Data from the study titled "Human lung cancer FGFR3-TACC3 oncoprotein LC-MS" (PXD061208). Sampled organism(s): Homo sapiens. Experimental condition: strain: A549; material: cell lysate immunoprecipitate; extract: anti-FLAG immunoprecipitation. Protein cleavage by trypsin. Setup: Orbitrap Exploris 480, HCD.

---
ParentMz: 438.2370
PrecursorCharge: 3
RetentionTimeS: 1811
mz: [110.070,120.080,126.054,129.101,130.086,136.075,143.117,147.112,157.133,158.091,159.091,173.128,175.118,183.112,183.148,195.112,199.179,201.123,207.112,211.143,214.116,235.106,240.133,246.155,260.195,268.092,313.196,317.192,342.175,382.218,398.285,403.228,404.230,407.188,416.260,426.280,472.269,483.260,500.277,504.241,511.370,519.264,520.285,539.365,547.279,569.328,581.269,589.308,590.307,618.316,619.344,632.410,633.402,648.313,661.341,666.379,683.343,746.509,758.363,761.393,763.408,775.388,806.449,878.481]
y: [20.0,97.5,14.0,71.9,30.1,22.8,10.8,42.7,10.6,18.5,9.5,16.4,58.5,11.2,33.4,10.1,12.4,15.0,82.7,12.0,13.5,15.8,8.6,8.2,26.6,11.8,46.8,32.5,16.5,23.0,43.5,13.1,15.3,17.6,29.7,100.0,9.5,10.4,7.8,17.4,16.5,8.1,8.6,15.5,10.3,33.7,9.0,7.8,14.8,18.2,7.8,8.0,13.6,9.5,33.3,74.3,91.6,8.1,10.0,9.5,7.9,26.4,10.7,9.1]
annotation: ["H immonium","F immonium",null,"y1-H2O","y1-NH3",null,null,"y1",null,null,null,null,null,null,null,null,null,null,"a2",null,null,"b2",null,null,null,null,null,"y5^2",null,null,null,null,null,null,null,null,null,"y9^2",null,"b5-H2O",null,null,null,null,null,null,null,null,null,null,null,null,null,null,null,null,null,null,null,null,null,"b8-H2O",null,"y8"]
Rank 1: SFLSSSALHVHK
P(correct): 90%
Modified residues: none
Molecular formula: C59H93N17O17
Monoisotopic mass: 1311.6935 Da
Mass error: -3.3 ppm
Cleavages seen: 5 of 11